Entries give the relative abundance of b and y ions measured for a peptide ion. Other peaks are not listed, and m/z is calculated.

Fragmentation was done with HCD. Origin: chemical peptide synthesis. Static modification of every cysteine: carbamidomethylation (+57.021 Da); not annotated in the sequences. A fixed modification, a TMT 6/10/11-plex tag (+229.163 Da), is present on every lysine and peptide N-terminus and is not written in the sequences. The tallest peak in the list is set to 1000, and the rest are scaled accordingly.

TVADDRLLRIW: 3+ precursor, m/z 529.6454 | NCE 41
205.097 = 140 = y1+, 318.181 = 30 = y2+, 331.218 = 260 = b1+, 428.779 = 330 = y6++, 430.286 = 260 = b2+,
444.243 = 130 = b6++, 474.282 = 100 = y3+, 486.293 = 630 = y7++, 500.785 = 40 = b7++, 501.323 = 220 = b3+,
557.327 = 80 = b8++, 579.325 = 20 = y9++, 587.366 = 230 = y4+, 616.350 = 1000 = b4+, 628.859 = 40 = y10++,
700.450 = 270 = y5+, 731.377 = 200 = b5+

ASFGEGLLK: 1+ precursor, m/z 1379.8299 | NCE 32
301.207 = 200 = b1+, 376.276 = 1000 = y1+, 388.239 = 260 = b2+, 489.360 = 600 = y2+, 535.308 = 190 = b3+,
592.329 = 190 = b4+, 602.444 = 210 = y3+, 659.465 = 810 = y4+, 721.372 = 510 = b5+, 778.393 = 580 = b6+,
788.508 = 100 = y5+, 845.529 = 480 = y6+, 891.477 = 930 = b7+, 992.598 = 220 = y7+, 1004.561 = 750 = b8+,
1079.630 = 580 = y8+

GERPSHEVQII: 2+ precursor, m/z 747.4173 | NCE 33
132.102 = 20 = y1+, 245.186 = 20 = y2+, 373.245 = 10 = y3+, 416.234 = 10 = b2+, 447.243 = 30 = b6++,
511.764 = 210 = b7++, 561.299 = 220 = b8++, 572.335 = 20 = b3+, 625.328 = 1000 = b9++, 681.870 = 400 = b10++,
893.479 = 10 = b6+, 922.499 = 20 = y8+, 1022.522 = 40 = b7+, 1078.600 = 10 = y9+, 1121.590 = 50 = b8+,
1249.649 = 20 = b9+

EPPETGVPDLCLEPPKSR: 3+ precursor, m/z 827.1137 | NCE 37
175.119 = 90 = y1+, 262.151 = 30 = y2+, 358.734 = 30 = y4++, 359.213 = 760 = b1+, 407.261 = 730 = y5++,
456.266 = 180 = b2+, 471.782 = 40 = y6++, 528.324 = 40 = y7++, 608.339 = 60 = y8++, 619.409 = 10 = y3+,
664.882 = 320 = y9++, 682.361 = 140 = b4+, 716.462 = 90 = y4+, 722.395 = 20 = y10++, 770.921 = 440 = y11++,
783.409 = 70 = b5+, 813.514 = 1000 = y5+, 820.456 = 20 = y12++, 840.430 = 470 = b6+, 848.966 = 30 = y13++,
899.490 = 60 = y14++, 939.498 = 480 = b7+, 942.557 = 150 = y6+, 964.011 = 30 = y15++, 1012.538 = 80 = y16++,
1055.641 = 130 = y7+, 1061.064 = 250 = y17++, 1151.578 = 160 = b9+, 1153.111 = 10 = b17++, 1215.672 = 160 = y8+,
1264.662 = 40 = b10+, 1328.756 = 130 = y9+, 1424.693 = 20 = b11+, 1443.783 = 40 = y10+, 1540.835 = 310 = y11+,
1639.904 = 10 = y12+, 1666.820 = 20 = b13+, 1696.925 = 20 = y13+

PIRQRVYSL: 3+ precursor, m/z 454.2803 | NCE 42
132.102 = 1000 = y1+, 219.134 = 643 = y2+, 298.708 = 500 = b3++, 327.223 = 250 = b1+, 362.737 = 250 = b4++,
440.307 = 571 = b2+, 440.788 = 179 = b5++, 461.267 = 107 = y7++, 490.322 = 107 = b6++, 571.853 = 36 = b7++,
596.408 = 71 = b3+, 637.367 = 71 = y5+, 724.467 = 143 = b4+, 765.425 = 143 = y6+

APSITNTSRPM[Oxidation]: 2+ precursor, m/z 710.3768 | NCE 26
166.053 = 130 = y1+, 263.106 = 160 = y2+, 301.207 = 860 = b1+, 485.292 = 30 = b3+, 560.277 = 130 = y10++,
579.327 = 420 = b9++, 598.376 = 90 = b4+, 627.854 = 40 = b10++, 699.424 = 60 = b5+, 721.330 = 70 = y6+,
813.467 = 40 = b6+, 822.377 = 100 = y7+, 914.514 = 30 = b7+, 1119.546 = 1000 = y10+

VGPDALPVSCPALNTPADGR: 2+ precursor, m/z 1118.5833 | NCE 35
175.119 = 50 = y1+, 232.140 = 830 = y2+, 329.239 = 420 = b1+, 347.167 = 30 = y3+, 386.260 = 210 = b2+,
418.204 = 20 = y4+, 483.313 = 10 = b3+, 515.257 = 190 = y5+, 598.340 = 1000 = b4+, 616.305 = 80 = y6+,
669.377 = 540 = b5+, 727.856 = 20 = y14++, 730.348 = 70 = y7+, 782.461 = 660 = b6+, 843.432 = 40 = y8+,
879.514 = 30 = b7+, 914.469 = 20 = y9+, 978.582 = 120 = b8+, 1011.522 = 220 = y10+, 1065.614 = 60 = b9+,
1171.552 = 80 = y11+, 1225.645 = 100 = b10+, 1258.584 = 160 = y12+, 1357.653 = 40 = y13+, 1393.735 = 60 = b12+,
1454.706 = 890 = y14+, 1506.819 = 40 = b13+, 1567.790 = 110 = y15+, 1620.862 = 50 = b14+, 1638.827 = 420 = y16+,
1721.909 = 30 = b15+, 1753.854 = 20 = y17+, 1850.906 = 70 = y18+, 1907.928 = 180 = y19+

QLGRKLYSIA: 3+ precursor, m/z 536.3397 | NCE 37
203.139 = 560 = y2+, 290.171 = 80 = y3+, 342.721 = 440 = b4++, 358.229 = 1000 = b1+, 471.313 = 440 = b2+,
521.350 = 200 = b5++, 528.334 = 200 = b3+, 540.342 = 80 = y7++, 568.853 = 360 = y8++, 577.892 = 120 = b6++,
625.395 = 1000 = y9++, 659.424 = 280 = b7++, 684.435 = 80 = b4+, 702.940 = 600 = b8++, 923.576 = 120 = y6+

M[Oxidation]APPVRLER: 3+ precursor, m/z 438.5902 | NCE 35
175.119 = 770 = y1+, 287.177 = 40 = y4++, 304.162 = 80 = y2+, 336.711 = 10 = y5++, 377.206 = 150 = b1+,
433.764 = 560 = y7++, 448.243 = 420 = b2+, 469.283 = 1000 = y8++, 545.295 = 20 = b3+, 570.326 = 30 = b8++,
573.347 = 20 = y4+, 672.415 = 10 = y5+, 769.468 = 70 = y6+, 866.521 = 60 = y7+, 937.558 = 40 = y8+

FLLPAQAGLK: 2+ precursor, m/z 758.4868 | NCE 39
376.276 = 330 = y1+, 377.239 = 680 = b1+, 457.287 = 30 = y7++, 489.360 = 70 = y2+, 490.323 = 1000 = b2+,
546.381 = 250 = y3+, 603.407 = 640 = b3+, 617.418 = 240 = y4+, 700.460 = 20 = b4+, 745.477 = 100 = y5+,
771.497 = 60 = b5+, 816.514 = 90 = y6+, 899.555 = 40 = b6+, 913.567 = 750 = y7+, 970.592 = 40 = b7+,
1026.651 = 110 = y8+, 1027.614 = 60 = b8+, 1139.735 = 50 = y9+

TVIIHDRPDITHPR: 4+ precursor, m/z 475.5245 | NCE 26
175.119 = 40 = y1+, 205.119 = 40 = y3++, 255.643 = 30 = y4++, 272.172 = 150 = y2+, 312.185 = 40 = y5++,
331.218 = 20 = b1+, 355.552 = 10 = b7+++, 397.260 = 40 = b5++, 409.231 = 90 = y3+, 415.215 = 360 = y10+++,
418.225 = 20 = y7++, 426.245 = 330 = b9+++, 430.286 = 380 = b2+, 452.909 = 130 = y11+++, 454.774 = 20 = b6++,
463.940 = 30 = b10+++, 490.604 = 20 = y12+++, 496.275 = 90 = y8++, 497.622 = 60 = b11+++, 510.278 = 70 = y4+,
532.824 = 20 = b7++, 543.370 = 560 = b3+, 553.789 = 320 = y9++, 622.318 = 1000 = y10++, 638.864 = 140 = b9++,
656.454 = 190 = b4+, 678.860 = 300 = y11++, 695.406 = 60 = b10++, 735.402 = 20 = y12++, 745.930 = 90 = b11++

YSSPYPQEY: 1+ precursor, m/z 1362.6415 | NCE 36
182.081 = 80 = y1+, 393.234 = 550 = b1+, 439.182 = 30 = y3+, 480.266 = 700 = b2+, 536.235 = 320 = y4+,
567.298 = 1000 = b3+, 664.350 = 70 = b4+, 699.298 = 30 = y5+, 796.351 = 30 = y6+, 827.414 = 460 = b5+,
1052.525 = 50 = b7+, 1181.568 = 40 = b8+

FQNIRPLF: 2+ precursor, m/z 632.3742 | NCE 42
166.086 = 60 = y1+, 279.170 = 100 = y2+, 376.223 = 240 = y3+, 377.239 = 450 = b1+, 444.766 = 390 = b5++,
493.293 = 100 = b6++, 505.297 = 550 = b2+, 532.324 = 100 = y4+, 549.835 = 50 = b7++, 619.340 = 1000 = b3+,
645.408 = 70 = y5+, 732.424 = 260 = b4+, 759.451 = 110 = y6+, 887.510 = 210 = y7+, 888.525 = 90 = b5+